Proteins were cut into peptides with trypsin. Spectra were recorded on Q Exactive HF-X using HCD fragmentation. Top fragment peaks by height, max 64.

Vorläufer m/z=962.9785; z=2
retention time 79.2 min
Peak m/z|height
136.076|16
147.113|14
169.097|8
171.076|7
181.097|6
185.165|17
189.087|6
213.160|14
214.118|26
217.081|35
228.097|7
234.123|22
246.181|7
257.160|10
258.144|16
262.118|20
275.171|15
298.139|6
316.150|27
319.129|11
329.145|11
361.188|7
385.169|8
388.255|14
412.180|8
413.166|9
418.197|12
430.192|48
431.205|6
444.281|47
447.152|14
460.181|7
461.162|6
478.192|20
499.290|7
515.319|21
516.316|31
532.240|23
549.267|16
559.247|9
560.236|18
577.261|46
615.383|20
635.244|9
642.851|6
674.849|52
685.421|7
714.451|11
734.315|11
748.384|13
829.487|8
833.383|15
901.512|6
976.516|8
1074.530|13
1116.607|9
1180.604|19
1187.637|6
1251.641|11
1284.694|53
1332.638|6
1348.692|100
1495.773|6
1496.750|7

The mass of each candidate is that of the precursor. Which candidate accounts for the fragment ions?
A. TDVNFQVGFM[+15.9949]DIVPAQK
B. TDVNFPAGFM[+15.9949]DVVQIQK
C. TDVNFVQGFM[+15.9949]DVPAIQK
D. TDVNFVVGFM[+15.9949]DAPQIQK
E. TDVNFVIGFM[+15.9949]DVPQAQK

The answer is B, TDVNFPAGFM[+15.9949]DVVQIQK.

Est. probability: 0.99
Matched peaks:
| m/z | ion |
|---|---|
| 1348.692 | y12 |
| 1284.694 | y12-CH4SO |
| 674.849 | y12++ |
| 430.192 | b4 |
| 577.261 | b5 |
| 217.081 | b2 |
| 516.316 | y4 |
| 316.150 | b3 |
| 214.118 | internal VN |
| 234.123 | internal NF-CO |
| 615.383 | y5 |
| 262.118 | internal NF |
| 1180.604 | y10 |
| 560.236 | b5-NH3 |
| 549.267 | a5 |
| 258.144 | y2-NH3 |
| 275.171 | y2 |
| 147.113 | y1 |
| 388.255 | y3 |
| 748.384 | y13++ |
| 1251.641 | y11 |
| 329.145 | internal DVN |
| 714.451 | y6 |
| 257.160 | y2-H2O |
| 413.166 | b4-NH3 |
| 1116.607 | y10-CH4SO |
| 559.247 | b5-H2O |
| 169.097 | internal PA |
| 976.516 | y8 |
| 412.180 | b4-H2O |
| 499.290 | y4-NH3 |
| 361.188 | internal VNF |
| 1495.773 | y13 |
| 189.087 | a2 |
| 1187.637 | y11-CH4SO |
| 298.139 | b3-H2O |
| 642.851 | y12-CH4SO++ |